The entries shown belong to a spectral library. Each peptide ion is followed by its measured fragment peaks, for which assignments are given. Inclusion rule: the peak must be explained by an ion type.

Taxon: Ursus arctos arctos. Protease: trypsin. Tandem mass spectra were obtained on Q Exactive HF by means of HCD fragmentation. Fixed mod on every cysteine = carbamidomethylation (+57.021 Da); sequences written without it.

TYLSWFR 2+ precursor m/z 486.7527
74.06: 7.59 a(1)
86.10: 53.03 imm L/I
112.09: 1.46 imm R-NH3
120.08: 7.74 imm F
136.08: 24.13 imm Y
158.09: 1.64 y(1)-NH3
159.09: 5.69 imm W
173.13: 1.79 int LS-CO
175.12: 12.22 y(1)
201.12: 2.41 int LS
237.12: 100.00 a(2)
246.13: 1.71 int SW-CO
249.16: 3.70 int YL-CO
265.12: 16.72 b(2)
274.12: 3.48 int SW
277.16: 1.31 int YL
305.16: 7.26 y(2)-NH3
322.19: 3.61 y(2)
369.19: 2.44 int LSW-H2O
387.20: 1.42 int LSW
491.24: 2.85 y(3)-NH3
508.27: 5.95 y(3)
578.28: 1.71 y(4)-NH3
595.30: 35.74 y(4)
690.37: 3.80 y(5)-H2O
691.37: 3.36 y(5)-NH3
708.39: 54.44 y(5)
871.45: 2.81 y(6)
Match probability: 0.99

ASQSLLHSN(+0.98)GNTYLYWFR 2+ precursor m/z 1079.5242
173.13: 7.94 int SL-CO
175.12: 14.85 y(1)
201.12: 8.69 int SL
216.10: 12.15 int SQ
225.10: 7.09 int HS
251.15: 7.79 int LH
270.11: 12.28 b(3)-NH3
356.16: 15.68 b(4)-H2O
374.17: 16.82 b(4)
459.26: 8.42 a(5)
469.24: 19.03 b(5)-H2O
487.25: 12.95 b(5)
508.27: 9.89 y(3)
582.32: 9.58 b(6)-H2O
600.33: 8.13 b(6)
671.33: 11.64 y(4)
709.40: 13.11 a(7)
737.40: 17.53 b(7)
770.85: 14.51 y(12)-H2O^2
779.86: 24.35 y(12)^2
784.41: 10.70 y(5)
824.43: 10.43 b(8)
836.40: 8.52 y(13)^2
936.46: 8.52 y(15)^2
939.45: 9.37 b(9)
947.48: 10.96 y(6)
1070.53: 12.73 parent-H2O^2
1071.02: 19.57 parent-NH3^2
1162.56: 8.76 y(8)
1219.59: 74.59 y(9)
1317.60: 6.38 y(10)-NH3
1334.62: 61.43 y(10)
1421.65: 100.00 y(11)
1540.68: 7.24 y(12)-H2O
1558.71: 74.25 y(12)
1650.76: 7.49 b(15)
1671.80: 27.74 y(13)
Match probability: 0.99

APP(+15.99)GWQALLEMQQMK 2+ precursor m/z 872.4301
129.10: 20.87 y(1)-H2O
130.09: 10.43 y(1)-NH3
141.10: 100.00 a(2)
147.11: 17.53 y(1)
159.09: 22.67 imm W
169.10: 47.36 b(2)
216.12: 11.18 int GW-CO
244.11: 57.42 int GW
257.12: 7.65 int QQ
260.11: 10.05 int MQ
278.15: 15.97 y(2)
339.17: 9.78 b(4)
357.16: 11.63 int P(+15.99)GW
388.20: 9.88 y(3)-H2O
389.19: 14.20 y(3)-NH3
406.21: 12.62 y(3)
454.21: 12.76 int PP(+15.99)GW
485.21: 17.15 int P(+15.99)GWQ
497.25: 17.00 a(5)
517.25: 9.89 y(4)-NH3
525.24: 12.16 b(5)
534.27: 12.83 y(4)
556.25: 16.08 int P(+15.99)GWQA
582.27: 10.68 int PP(+15.99)GWQ
625.31: 11.71 a(6)
653.30: 19.84 b(6)
665.31: 34.50 y(5)
669.34: 16.31 int P(+15.99)GWQAL
724.34: 8.28 b(7)
788.39: 8.01 y(13)^2
788.89: 10.18 y(13)^2+i
794.35: 32.84 y(6)
836.91: 80.42 y(14)^2
907.44: 37.62 y(7)
1020.52: 30.57 y(8)
1091.56: 36.43 y(9)
1202.60: 14.54 y(10)-NH3
1219.62: 18.54 y(10)
1462.71: 10.08 y(12)
1575.77: 69.09 y(13)
Match probability: 0.90

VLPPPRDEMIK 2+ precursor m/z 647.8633
129.10: 36.84 y(1)-H2O
130.09: 8.50 y(1)-NH3
147.11: 16.86 y(1)
185.16: 29.44 a(2)
195.11: 2.88 int PP
213.16: 9.60 b(2)
242.19: 3.47 y(2)-H2O
260.20: 3.89 y(2)
391.24: 1.49 y(3)
444.73: 2.39 y(7)^2
484.25: 2.79 y(8)-H2O^2
493.26: 27.15 y(8)^2
520.28: 2.28 y(4)
532.78: 3.32 y(9)-H2O^2
533.28: 3.60 y(9)-NH3^2
541.79: 100.00 y(9)^2
563.29: 2.53 int PPPRD
598.33: 2.86 y(10)^2
692.34: 2.14 int PPPRDE
726.32: 1.68 int PPRDEM
888.46: 11.75 y(7)
967.51: 1.49 y(8)-H2O
985.51: 23.74 y(8)
1082.57: 45.85 y(9)
1148.61: 1.81 b(10)
Match probability: 0.99